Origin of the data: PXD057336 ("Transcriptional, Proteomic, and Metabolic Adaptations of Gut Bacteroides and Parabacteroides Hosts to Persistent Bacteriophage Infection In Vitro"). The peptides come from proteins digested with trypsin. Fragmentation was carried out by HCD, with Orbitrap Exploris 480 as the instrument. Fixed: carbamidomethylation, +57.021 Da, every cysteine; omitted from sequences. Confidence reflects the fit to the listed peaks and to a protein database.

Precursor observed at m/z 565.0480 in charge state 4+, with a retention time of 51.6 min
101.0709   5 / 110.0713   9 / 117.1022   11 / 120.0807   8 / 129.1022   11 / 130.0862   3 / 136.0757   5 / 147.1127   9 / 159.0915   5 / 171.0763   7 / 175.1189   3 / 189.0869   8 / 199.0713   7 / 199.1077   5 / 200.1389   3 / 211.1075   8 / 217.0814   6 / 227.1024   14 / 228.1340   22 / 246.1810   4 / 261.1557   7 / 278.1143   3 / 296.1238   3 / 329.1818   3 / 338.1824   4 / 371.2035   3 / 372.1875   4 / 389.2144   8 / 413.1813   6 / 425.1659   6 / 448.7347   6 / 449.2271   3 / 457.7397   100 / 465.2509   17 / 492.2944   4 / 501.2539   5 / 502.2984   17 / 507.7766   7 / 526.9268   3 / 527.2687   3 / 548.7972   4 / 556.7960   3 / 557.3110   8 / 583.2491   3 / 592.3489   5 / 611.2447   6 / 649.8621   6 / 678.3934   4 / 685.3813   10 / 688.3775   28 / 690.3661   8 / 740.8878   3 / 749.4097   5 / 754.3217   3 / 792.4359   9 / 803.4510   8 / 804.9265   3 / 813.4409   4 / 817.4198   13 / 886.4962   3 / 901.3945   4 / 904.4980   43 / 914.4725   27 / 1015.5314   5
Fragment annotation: 175.1189 is y1 +R; 492.2944 is y8(2+); 592.3489 is y10(2+) +SL; 649.8621 is y11(2+) +D; 685.3813 is y12(2+) +A; 749.4097 is y13(2+) +Q; 813.4409 is y14(2+) +Q; 1015.5314 is y17(2+) +EFQ; 228.1340 is b2 +VQ; 371.2035 is y6-NH3(2+); 804.9265 is y14-NH3(2+); 211.1075 is b2-NH3; 200.1389 is a2; 329.1818 is a3; 101.0709 is imm(Q); 120.0807 is imm(F)
Plausible peptides:
1. VQEFQQQADSLPKNIAERR	fairly high, 90%
Chemical formula: C96H157N31O32
Monoisotopic mass: 2256.1611 Da
Error: +0.8 ppm
Backbone bonds with an ion: 8 of 18
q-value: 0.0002
Neutral mass: 2256.163 Da
Another precursor seems to contribute: ESPEWLQNK/2 at m/z 565.78, with 147.1127 is y1; 217.0814 is b2; 261.1557 is y2; 389.2144 is y3; 502.2984 is y4; 688.3775 is y5; 817.4198 is y6; 914.4725 is y7